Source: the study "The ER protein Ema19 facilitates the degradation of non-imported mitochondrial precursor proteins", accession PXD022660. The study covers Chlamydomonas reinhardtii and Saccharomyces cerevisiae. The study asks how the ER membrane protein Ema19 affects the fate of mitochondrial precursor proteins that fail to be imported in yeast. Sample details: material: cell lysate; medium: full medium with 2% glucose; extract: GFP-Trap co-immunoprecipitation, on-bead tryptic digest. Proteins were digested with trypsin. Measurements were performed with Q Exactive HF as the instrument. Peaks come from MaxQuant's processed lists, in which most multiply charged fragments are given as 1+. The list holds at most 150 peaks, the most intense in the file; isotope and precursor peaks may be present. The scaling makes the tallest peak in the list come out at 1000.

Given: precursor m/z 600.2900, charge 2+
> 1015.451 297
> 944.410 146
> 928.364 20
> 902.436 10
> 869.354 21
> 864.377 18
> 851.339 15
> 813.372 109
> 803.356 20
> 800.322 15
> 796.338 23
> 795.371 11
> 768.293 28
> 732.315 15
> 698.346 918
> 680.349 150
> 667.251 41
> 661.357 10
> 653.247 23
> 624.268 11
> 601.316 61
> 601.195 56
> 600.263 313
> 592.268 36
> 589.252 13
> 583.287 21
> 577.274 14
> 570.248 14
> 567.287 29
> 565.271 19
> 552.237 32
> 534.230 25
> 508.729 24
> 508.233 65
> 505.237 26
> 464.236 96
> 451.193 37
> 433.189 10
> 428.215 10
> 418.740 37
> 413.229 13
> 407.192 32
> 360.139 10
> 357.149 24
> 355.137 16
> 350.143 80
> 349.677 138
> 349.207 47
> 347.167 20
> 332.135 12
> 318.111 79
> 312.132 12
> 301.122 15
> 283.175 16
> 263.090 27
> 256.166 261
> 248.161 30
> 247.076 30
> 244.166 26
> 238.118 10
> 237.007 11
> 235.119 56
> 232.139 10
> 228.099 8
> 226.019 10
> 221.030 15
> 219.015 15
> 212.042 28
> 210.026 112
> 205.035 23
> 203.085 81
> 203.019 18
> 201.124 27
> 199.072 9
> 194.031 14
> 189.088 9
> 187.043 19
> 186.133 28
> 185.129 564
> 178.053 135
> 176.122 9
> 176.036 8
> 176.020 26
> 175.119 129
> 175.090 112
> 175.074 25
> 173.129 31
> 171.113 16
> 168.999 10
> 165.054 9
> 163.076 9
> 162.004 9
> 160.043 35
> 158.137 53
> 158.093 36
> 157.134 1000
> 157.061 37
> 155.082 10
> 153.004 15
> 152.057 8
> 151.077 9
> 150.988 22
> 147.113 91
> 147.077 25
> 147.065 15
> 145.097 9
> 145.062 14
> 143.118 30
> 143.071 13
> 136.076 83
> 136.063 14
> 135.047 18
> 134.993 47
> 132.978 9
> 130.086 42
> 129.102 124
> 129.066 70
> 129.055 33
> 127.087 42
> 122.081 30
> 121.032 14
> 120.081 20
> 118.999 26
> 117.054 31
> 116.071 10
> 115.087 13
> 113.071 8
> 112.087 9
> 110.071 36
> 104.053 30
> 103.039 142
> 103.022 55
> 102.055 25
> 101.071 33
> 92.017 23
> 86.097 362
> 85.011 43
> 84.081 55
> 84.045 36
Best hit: AIAMDPHDTTK
Estimated confidence: 99%
Modifications: none | Backbone bonds with an ion: 8 of 10 | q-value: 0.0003 | Protein's organism: Saccharomyces cerevisiae | Order taken from the database: A1-I2, P6-H7
Ions assigned: imm K-NH3 = 84.081 | imm L/I = 86.097 | imm M = 104.053 | imm H = 110.071 | y1-H2O = 129.102 | y1-NH3 = 130.086 | y1 = 147.113 | a2 = 157.134 | a2 13C = 158.137 | internal AM-CO = 175.090 | b2 = 185.129 | b2 13C = 186.133 | internal AM = 203.085 | internal PH = 235.119 | internal MD = 247.076 | y2 = 248.161 | b3 = 256.166 | internal AMD = 318.111 | y3 = 349.207 | y6^2+ = 349.677 | internal DPH = 350.143 | y7^2+ = 407.192 | internal PHDT = 451.193 | y4 = 464.236 | y9^2+ = 508.233 | y5-H2O = 583.287 | y6 = 698.346 | y7-H2O = 795.371 | y7-NH3 = 796.338 | y7 = 813.372 | y8 = 944.410 | y9 = 1015.451